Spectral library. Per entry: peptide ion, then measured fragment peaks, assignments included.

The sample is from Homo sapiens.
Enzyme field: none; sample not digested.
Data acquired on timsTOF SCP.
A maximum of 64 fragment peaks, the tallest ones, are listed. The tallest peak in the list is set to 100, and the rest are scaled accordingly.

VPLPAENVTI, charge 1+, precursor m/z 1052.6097
298.142	5	internal PAE
315.139	5	?
316.200	2	?
379.246	6	?
384.187	2	?
411.223	3	internal LPAE
412.185	8	internal PAEN
429.243	4	?
434.203	3	?
446.260	3	y4
450.305	4	a5
466.240	4	?
478.304	5	b5
483.256	12	?
494.228	10	?
511.254	45	internal PAENV
522.305	3	?
575.309	4	y5
578.293	3	?
593.369	2	?
594.280	4	?
595.272	7	?
605.295	3	?
607.347	17	b6
608.328	3	?
611.319	4	?
612.295	8	internal PAENVT
621.355	4	?
622.322	13	internal PLPAEN
624.330	2	?
637.339	3	?
677.375	6	?
679.263	2	?
693.393	3	a7
699.387	2	?
703.386	2	b7-H2O
704.357	10	b7-NH3
707.372	4	?
721.388	42	b7
725.387	12	y7-H2O
726.370	6	y7-NH3
739.407	2	?
743.397	100	y7
776.437	3	?
792.462	3	a8
793.472	8	?
803.427	10	b8-NH3
805.418	3	?
820.461	51	b8
830.283	3	?
841.449	2	?
849.421	2	?
856.482	2	y8
857.487	6	?
903.498	10	b9-H2O
921.511	11	b9
923.514	2	?
939.530	7	?
953.529	4	y9
980.500	2	?
989.510	2	?
1025.572	6	?
1034.588	7	precursor-H2O
1054.395	2	?
Probability: 99%